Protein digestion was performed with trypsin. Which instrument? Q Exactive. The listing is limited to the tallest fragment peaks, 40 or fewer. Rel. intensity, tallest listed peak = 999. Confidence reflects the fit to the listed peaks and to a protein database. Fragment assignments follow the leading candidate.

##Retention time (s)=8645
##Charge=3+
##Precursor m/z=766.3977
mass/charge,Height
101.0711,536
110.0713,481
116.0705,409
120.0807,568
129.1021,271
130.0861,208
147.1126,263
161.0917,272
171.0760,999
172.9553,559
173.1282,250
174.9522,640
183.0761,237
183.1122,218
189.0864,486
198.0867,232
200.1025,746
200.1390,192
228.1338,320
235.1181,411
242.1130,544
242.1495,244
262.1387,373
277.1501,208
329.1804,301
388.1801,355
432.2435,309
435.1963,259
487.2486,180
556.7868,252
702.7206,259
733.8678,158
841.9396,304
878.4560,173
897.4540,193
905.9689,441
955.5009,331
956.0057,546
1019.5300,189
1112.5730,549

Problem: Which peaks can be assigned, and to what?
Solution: 147.1126: y1 +K, 262.1387: y2 +D, 432.2435: y4 +GI, 878.4560: y8, 1112.5730: y10 +PH, 556.7868: y10^2+, 841.9396: y15^2+, 905.9689: y16^2+ +Q, 955.5009: y17^2+ +V, 1019.5300: y18^2+ +Q, 189.0864: b2 +ST, 388.1801: b4 +AQ, 487.2486: b5 +V, 129.1021: y1-H2O, 130.0861: y1-NH3, 897.4540: y16-NH3^2+, 171.0760: b2-H2O, 242.1130: b3-H2O, 161.0917: a2, 200.1025: internal AQ, 200.1390: internal QV-CO, 228.1338: internal QV, 235.1181: internal PH, 242.1495: internal IQ, 329.1804: internal QSI, 435.1963: internal EPHA, 101.0711: imm Q, 110.0713: imm H, 120.0807: imm F, 956.0057: y17^2+ isotope

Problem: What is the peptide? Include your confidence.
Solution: {"STAQVQSIQLEPHAEFVGIDK": "99%"}

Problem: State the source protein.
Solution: Calponin-homology (CH) domain-containing protein (Bm7639, A0A4E9FH07), residues 2964 to 2984.

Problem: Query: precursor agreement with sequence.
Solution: The calculated m/z is 766.3973, so the error is +0.6 ppm.